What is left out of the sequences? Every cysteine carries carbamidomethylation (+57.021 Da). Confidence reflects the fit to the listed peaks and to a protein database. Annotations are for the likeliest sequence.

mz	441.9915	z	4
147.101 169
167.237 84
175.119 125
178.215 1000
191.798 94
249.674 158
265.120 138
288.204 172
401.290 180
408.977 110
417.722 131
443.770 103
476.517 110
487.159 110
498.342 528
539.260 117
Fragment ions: 175.12 is y1 | 288.20 is y2 | 401.29 is y3 | 498.34 is y4 | 249.67 is y4(2+) | 265.12 is a2
Assignment: EYLK[+114.0429]GHYYVPLLR (90%)
Theoretical neutral mass: 1763.9359 Da; Share of listed intensity explained: 39%; Order not fixed by the main ion series: E1-V9

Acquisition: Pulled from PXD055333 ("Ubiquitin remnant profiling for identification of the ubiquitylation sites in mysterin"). The sample was obtained from Homo sapiens. Experimental condition: strain: HEK293T; material: cells; extract: K-ε-GG ubiquitin remnant peptide enrichment. Peptides were produced with trypsin as the protease. Instrument: Orbitrap Fusion Lumos, HCD.